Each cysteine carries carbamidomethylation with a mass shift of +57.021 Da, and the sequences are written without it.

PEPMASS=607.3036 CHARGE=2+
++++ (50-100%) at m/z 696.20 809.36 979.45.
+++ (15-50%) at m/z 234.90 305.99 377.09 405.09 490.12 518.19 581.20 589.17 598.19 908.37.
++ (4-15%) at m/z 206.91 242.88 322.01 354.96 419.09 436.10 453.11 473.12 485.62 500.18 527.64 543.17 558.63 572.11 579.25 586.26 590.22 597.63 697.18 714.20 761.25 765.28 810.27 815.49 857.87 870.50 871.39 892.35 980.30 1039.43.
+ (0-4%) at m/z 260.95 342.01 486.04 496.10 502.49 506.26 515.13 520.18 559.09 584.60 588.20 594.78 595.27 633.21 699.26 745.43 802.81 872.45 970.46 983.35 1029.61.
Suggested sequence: YAAVLDQMFR
ID confidence: high
Other contenders: -
Modified residues: none
Formula: C55H84N14O15S
Calculated monoisotopic mass: 1212.5961 Da
Explained intensity: 71%
Backbone bonds with an ion: 8 of 9
Fragment annotation: 322.01 (y2); 453.11 (y3); 581.20 (y4); 696.20 (y5); 809.36 (y6); 908.37 (y7); 979.45 (y8); 490.12 (y8++); 234.90 (b2); 305.99 (b3); 405.09 (b4); 518.19 (b5); 633.21 (b6); 761.25 (b7); 892.35 (b8); 1039.43 (b9); 436.10 (y3-NH3); 500.18 (b5-H2O); 206.91 (a2); 377.09 (a4); 598.19 (parent-H2O++); 697.18 (y5 iso1); 810.27 (y6 iso1); 980.30 (y8 iso1)

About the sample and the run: Organism: Rhizobium cf. leguminosarum. Experimental condition: material: whole cell lysate; treatment: sulfoquinovose. The sample was digested using trypsin. Mass spectrometer LTQ Orbitrap Elite, fragmentation CID. Fragment m/z values are accurate only to about 0.5.